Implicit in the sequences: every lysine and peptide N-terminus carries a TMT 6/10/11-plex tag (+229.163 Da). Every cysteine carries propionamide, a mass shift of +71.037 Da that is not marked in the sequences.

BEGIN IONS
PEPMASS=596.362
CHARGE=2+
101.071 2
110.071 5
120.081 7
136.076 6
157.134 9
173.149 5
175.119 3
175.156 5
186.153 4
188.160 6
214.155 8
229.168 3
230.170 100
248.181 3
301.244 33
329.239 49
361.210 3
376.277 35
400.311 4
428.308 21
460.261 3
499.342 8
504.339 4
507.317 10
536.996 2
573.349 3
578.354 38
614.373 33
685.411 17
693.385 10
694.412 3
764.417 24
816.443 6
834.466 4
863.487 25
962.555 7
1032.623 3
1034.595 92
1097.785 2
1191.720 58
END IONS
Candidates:
- VVADAMK [confident]
Modified residues: only the fixed ones | Molecular formula: C47[13C]8H96N10[15N]2O14S | Share of listed intensity explained: 71% | Bond coverage: 6 of 6 | From protein: Unconventional myosin-Id (Myo1d, Q5SYD0) | Residues: 249-255 | Organism: Mus musculus | Observed mass: 1190.709 Da | Stretches of unproven order: none
Fragment ions: 376.277 y1 | 507.317 y2 | 578.354 y3 | 693.385 y4 | 764.417 y5 | 863.487 y6 | 329.239 b1 | 428.308 b2 | 499.342 b3 | 614.373 b4 | 685.411 b5 | 816.443 b6 | 301.244 a1 | 400.311 a2 | 1191.720 parent | 230.170 intact tag

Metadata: Source organism: Mus musculus. Conditions of this sample: material: brain myelin; mixed conditions: wild type and FA2H knockout at 6, 13 and 17 months. The proteins were cleaved with trypsin. Tandem mass spectra were obtained on LTQ Orbitrap Velos. Multiply charged fragments may be listed at their singly charged m/z, since the data were charge-deconvoluted.